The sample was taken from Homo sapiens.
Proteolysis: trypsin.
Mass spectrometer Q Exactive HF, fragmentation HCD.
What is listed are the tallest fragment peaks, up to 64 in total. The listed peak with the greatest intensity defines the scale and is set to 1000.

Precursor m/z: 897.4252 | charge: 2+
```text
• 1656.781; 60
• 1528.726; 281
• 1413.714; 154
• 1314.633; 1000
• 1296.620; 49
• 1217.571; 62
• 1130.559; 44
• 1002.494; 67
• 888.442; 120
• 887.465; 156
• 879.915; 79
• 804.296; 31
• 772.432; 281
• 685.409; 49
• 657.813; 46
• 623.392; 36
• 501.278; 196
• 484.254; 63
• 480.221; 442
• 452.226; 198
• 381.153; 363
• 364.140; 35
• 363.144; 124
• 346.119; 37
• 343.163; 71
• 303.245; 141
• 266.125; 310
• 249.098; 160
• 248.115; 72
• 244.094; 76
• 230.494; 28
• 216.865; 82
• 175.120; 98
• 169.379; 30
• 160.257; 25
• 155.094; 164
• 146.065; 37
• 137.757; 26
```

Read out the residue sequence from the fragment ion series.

In neutral form, the 2+ precursor at m/z 897.4252 has a mass of 1792.836 Da.

y series, read from the C-terminus, beginning at water plus a proton (19.018):
y1 175.120: +156.102 = R
y 501.278: +326.158 = an unassigned stretch
y 685.409: +184.131 = perhaps A + L/I (order unknown)
y 772.432: +87.023 = S
y 887.465: +115.033 = D
y 1002.494: +115.029 = D
y 1130.559: +128.065 = Q
y 1217.571: +87.012 = S
y 1314.633: +97.062 = P
y 1413.714: +99.081 = V
y 1528.726: +115.012 = D
y 1656.781: +128.055 = Q
Gap between the last y ion and the whole peptide (MH+): 137.06 = H

b series read N-terminus first; origin at a proton (1.007):
b2 266.125: +265.118 = perhaps H + Q (order unknown)
b3 381.153: +115.028 = D
b4 480.221: +99.068 = V

These steps get as far as HQDVPSQDDS{184.131}{326.158}R, leaving the gaps open.

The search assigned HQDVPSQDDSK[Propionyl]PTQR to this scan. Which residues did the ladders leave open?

K[Propionyl] weighs 184.121, for the gap of 184.131.
PTQ weighs 326.159, for the gap of 326.158.
Whole peptide: calculated 1792.834 Da, measured 1792.836.

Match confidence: 0.90
Peak identities: y11 (1314.63) | b4 (480.22) | b3 (381.15) | b2 (266.13) | y13 (1528.73) | y6 (772.43) | a4 (452.23) | y4 (501.28) | b2-NH3 (249.10) | y7 (887.47) | y12 (1413.71) | b3-H2O (363.14) | y1 (175.12) | internal QD (244.09) | b2-H2O (248.12) | internal QDV (343.16) | y8 (1002.49) | y4-NH3 (484.25) | y10 (1217.57) | y14 (1656.78) | y11-H2O (1296.62) | y5 (685.41) | y11++ (657.81) | y9 (1130.56)